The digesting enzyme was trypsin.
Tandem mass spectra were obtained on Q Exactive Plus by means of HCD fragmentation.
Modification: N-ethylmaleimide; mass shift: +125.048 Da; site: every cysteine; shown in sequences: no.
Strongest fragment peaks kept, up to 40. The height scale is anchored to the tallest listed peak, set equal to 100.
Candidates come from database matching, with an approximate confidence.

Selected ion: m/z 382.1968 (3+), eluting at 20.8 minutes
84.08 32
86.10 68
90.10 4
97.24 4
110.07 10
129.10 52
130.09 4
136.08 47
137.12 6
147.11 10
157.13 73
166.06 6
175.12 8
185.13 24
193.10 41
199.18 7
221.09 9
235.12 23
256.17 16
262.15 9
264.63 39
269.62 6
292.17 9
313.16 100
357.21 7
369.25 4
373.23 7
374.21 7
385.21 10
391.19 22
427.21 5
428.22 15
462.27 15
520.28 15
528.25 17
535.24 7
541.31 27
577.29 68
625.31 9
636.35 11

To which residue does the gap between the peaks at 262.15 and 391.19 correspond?
The observed gap, 129.04, agrees with the residue mass of glutamate (E), 129.04.

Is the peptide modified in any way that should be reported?
Modifications to report: none.

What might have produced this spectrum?
YKLDPHESR (high, 99%)

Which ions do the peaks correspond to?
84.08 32 imm. K-NH3
86.10 68 imm. L/I
90.10 4 ?
97.24 4 ?
110.07 10 imm. H
129.10 52 ?
130.09 4 ?
136.08 47 imm. Y
137.12 6 ?
147.11 10 ?
157.13 73 ?
166.06 6 ?
175.12 8 y1
185.13 24 ?
193.10 41 ?
199.18 7 ?
221.09 9 ?
235.12 23 internal PH
256.17 16 ?
262.15 9 y2
264.63 39 y4²⁺
269.62 6 ?
292.17 9 b2
313.16 100 y5²⁺
357.21 7 internal KLD
369.25 4 ?
373.23 7 ?
374.21 7 ?
385.21 10 ?
391.19 22 y3
427.21 5 y7²⁺
428.22 15 ?
462.27 15 ?
520.28 15 b4
528.25 17 y4
535.24 7 ?
541.31 27 ?
577.29 68 ?
625.31 9 y5
636.35 11 ?

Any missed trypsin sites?
Yes, 1; the enzyme did not cut after K2.

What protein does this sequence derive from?
LD21269p (Dmel\CG7182, Q9VSI1), residues 263 to 271.

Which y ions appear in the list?
y1, y2, y3, y4, y5 and y7.

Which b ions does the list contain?
b2 and b4.